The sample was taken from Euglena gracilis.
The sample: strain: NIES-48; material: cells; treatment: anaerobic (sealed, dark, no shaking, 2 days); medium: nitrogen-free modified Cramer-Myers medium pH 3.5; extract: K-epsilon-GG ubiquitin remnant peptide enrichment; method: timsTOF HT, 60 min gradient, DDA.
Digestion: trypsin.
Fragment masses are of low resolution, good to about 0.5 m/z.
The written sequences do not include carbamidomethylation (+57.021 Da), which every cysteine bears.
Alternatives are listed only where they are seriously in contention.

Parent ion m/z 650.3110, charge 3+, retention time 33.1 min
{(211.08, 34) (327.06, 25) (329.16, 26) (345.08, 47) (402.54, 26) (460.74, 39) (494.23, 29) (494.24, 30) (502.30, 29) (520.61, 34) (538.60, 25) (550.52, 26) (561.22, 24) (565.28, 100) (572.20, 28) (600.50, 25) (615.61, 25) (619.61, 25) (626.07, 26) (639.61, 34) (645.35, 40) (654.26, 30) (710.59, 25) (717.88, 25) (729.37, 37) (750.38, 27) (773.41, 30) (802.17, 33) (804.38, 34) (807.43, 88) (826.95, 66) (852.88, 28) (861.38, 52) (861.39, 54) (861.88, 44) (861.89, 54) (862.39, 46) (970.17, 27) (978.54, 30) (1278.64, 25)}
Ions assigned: y4 494.24 | y5 565.28 | y6 807.43 | y7^2 460.74 | y11 1278.64 | y11^2 639.61 | y14^2 804.38 | y15^2 861.39 | b5 572.20 | b2-NH3 211.08 | b6-NH3 654.26 | y15-NH3^2 or y15-H2O^2 852.88
ID: NLDDNVDDAGLK[+114.0429]AAFEK (99%)
Modifications: a diglycine remnant of ubiquitin on K12
Bonds covered: 8 of 16
Source protein: Polyadenylate-binding protein (PABP1A, A0AA51UB21)
Observed mass: 1947.911 Da